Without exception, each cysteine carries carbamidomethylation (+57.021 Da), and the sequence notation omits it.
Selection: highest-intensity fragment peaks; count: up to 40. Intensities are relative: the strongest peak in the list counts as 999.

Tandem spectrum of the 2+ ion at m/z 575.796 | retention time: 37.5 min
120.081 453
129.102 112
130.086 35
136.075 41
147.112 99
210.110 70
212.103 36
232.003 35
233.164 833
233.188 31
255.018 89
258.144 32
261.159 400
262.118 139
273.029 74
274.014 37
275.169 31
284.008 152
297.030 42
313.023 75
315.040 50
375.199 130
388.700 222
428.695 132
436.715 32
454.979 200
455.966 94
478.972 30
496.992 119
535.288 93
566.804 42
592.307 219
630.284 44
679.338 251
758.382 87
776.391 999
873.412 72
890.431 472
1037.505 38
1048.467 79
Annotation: 147.112 (y1), 275.169 (y2), 535.288 (y4), 592.307 (y5), 679.338 (y6), 776.391 (y7), 388.700 (y7++), 890.431 (y8), 1037.505 (y9), 261.159 (b2), 375.199 (b3), 129.102 (y1-H2O), 130.086 (y1-NH3), 258.144 (y2-NH3), 758.382 (y7-H2O), 873.412 (y8-NH3), 436.715 (y8-H2O++), 233.164 (a2), 212.103 (int(NP)), 262.118 (int(FN)), 630.284 (int(PSGPYQ)), 120.081 (imm F), 136.075 (imm Y)
Putative peptide: LFNPSGPYQK (99%)
Modifications: none
Calculated mass: 1149.5819 Da
Taxon: Homo sapiens
Observed mass: 1149.577 Da

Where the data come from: The sample under study is from Homo sapiens. Fragmentation used: HCD.